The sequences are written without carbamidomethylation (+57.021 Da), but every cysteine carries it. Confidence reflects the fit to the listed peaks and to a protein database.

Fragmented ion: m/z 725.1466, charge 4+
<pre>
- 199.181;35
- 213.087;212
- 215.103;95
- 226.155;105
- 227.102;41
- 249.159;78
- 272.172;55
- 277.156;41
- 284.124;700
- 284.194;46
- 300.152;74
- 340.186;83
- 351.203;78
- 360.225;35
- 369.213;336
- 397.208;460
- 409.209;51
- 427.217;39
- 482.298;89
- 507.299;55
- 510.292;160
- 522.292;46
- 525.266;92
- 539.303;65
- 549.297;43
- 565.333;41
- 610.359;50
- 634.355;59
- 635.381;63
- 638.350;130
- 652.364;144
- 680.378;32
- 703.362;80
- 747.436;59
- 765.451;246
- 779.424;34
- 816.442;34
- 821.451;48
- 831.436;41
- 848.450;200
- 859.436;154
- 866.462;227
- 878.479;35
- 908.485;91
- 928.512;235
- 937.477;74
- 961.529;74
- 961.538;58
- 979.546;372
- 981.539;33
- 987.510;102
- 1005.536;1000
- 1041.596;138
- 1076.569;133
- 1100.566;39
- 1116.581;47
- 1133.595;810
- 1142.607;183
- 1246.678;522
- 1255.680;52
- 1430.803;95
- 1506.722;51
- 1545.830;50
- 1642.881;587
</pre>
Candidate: VDPKPELSIYLPDAIIGAPSGEKFNVK
Conf.: confident, 99%
Share of listed intensity explained: 74%
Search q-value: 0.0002
Source protein: PH domain-containing protein (BJF96_g2798, A0A2J8E8X4)
Location: 345-371
Peak assignments:
<pre>
- 199.181;35 unknown
- 213.087;212 int. DP
- 215.103;95 b2
- 226.155;105 int. PK
- 227.102;41 int. PE
- 249.159;78 int. IY-CO
- 272.172;55 unknown
- 277.156;41 int. IY
- 284.124;700 int. PDA
- 284.194;46 int. IIG
- 300.152;74 unknown
- 340.186;83 int. PEL
- 351.203;78 unknown
- 360.225;35 y3
- 369.213;336 unknown
- 397.208;460 int. LPDA
- 409.209;51 unknown
- 427.217;39 int. PELS
- 482.298;89 unknown
- 507.299;55 y4
- 510.292;160 int. PDAII
- 522.292;46 unknown
- 525.266;92 unknown
- 539.303;65 unknown
- 549.297;43 unknown
- 565.333;41 int. PKPEL
- 610.359;50 unknown
- 634.355;59 unknown
- 635.381;63 y5
- 638.350;130 unknown
- 652.364;144 int. PKPELS
- 680.378;32 y13(2+)
- 703.362;80 int. PELSIY
- 747.436;59 unknown
- 765.451;246 unknown
- 779.424;34 b7
- 816.442;34 unknown
- 821.451;48 y7
- 831.436;41 unknown
- 848.450;200 b8-H2O
- 859.436;154 unknown
- 866.462;227 b8
- 878.479;35 y17(2+)
- 908.485;91 y8
- 928.512;235 unknown
- 937.477;74 unknown
- 961.529;74 unknown
- 961.538;58 b9-H2O
- 979.546;372 b9
- 981.539;33 unknown
- 987.510;102 unknown
- 1005.536;1000 y9
- 1041.596;138 unknown
- 1076.569;133 y10
- 1100.566;39 unknown
- 1116.581;47 y11-NH3
- 1133.595;810 y11
- 1142.607;183 b10
- 1246.678;522 y12
- 1255.680;52 b11
- 1430.803;95 y14
- 1506.722;51 unknown
- 1545.830;50 y15
- 1642.881;587 y16
</pre>

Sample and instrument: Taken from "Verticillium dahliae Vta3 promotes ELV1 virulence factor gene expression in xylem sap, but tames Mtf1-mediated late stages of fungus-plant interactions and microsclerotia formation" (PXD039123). Material from Verticillium dahliae JR2 was analysed. Proteolysis was carried out with trypsin. Instrument = Q Exactive HF. The software merged each recognised isotope cluster into one peak at charge 1.